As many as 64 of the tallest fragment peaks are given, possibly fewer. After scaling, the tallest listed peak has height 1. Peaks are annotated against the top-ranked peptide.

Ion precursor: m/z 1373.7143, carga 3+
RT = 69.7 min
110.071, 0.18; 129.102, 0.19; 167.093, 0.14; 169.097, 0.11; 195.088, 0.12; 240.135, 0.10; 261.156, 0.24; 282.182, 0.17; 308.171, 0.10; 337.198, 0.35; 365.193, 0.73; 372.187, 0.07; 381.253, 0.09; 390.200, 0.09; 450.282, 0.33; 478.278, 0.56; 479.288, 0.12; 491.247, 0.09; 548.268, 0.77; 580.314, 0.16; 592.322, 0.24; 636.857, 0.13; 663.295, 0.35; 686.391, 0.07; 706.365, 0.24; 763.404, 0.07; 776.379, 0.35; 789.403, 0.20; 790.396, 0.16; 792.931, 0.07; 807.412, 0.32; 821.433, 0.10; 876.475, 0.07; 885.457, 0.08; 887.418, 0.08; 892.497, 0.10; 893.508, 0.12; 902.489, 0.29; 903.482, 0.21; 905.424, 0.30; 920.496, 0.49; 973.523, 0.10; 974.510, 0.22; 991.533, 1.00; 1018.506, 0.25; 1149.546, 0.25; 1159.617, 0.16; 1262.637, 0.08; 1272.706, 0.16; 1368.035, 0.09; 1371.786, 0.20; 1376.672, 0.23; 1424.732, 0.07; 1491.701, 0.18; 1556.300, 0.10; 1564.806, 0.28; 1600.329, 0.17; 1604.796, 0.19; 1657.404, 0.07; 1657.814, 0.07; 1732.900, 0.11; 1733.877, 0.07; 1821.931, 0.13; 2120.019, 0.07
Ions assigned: 991.53 is b(10); 548.27 is y(5); 365.19 is b(4); 478.28 is b(5); 920.50 is b(9); 776.38 is y(7); 663.30 is y(6); 337.20 is a(4); 450.28 is a(5); 807.41 is b(8); 905.42 is y(8); 902.49 is b(9)-H2O; 1564.81 is y(29)(2+); 1018.51 is y(9); 1149.55 is y(10); 592.32 is b(6); 706.37 is b(7); 261.16 is y(2); 1376.67 is y(12); 974.51 is b(10)-NH3; 1371.79 is b(14); 789.40 is b(8)-H2O; 129.10 is y(1)-H2O; 1604.80 is y(14); 1491.70 is y(13); 110.07 is immonium H; 1600.33 is y(30)(2+); 282.18 is int. IAP; 1159.62 is b(12); 1272.71 is b(13); 580.31 is b(12)(2+); 167.09 is int. GH-CO; 636.86 is b(13)(2+); 195.09 is int. GH; 169.10 is int. AP; 1556.30 is y(29)-NH3(2+); 973.52 is b(10)-H2O; 240.14 is int. APA; 308.17 is int. GHI; 892.50 is a(9); 381.25 is int. PALV; 1368.04 is prec-NH3(3+); 491.25 is y(4); 390.20 is y(3); 887.42 is y(8)-H2O; 1262.64 is y(11); 686.39 is b(14)(2+); 792.93 is b(17)-H2O(2+); 372.19 is y(3)-H2O
Best candidate: AVGHINNTIAPALVSSGLSVVEQEKLDNLMLELDGTENK, 99%
Monoisotopic mass: 4118.1205 Da
Precursor mass error: +0.1 ppm
Matched intensity: 88%
Bonds covered: 23 of 38
From protein: phosphopyruvate hydratase (ENO2, G1SK04)
Protein positions: 65-103
Organism: Oryctolagus cuniculus
Measured neutral mass: 4118.121 Da

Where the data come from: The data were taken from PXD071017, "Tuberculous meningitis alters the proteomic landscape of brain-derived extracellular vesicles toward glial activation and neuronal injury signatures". Taxonomy: Oryctolagus cuniculus. Experimental condition: material: brain-derived extracellular vesicles. Cleavage enzyme: trypsin. Spectra were acquired on Orbitrap Exploris 240.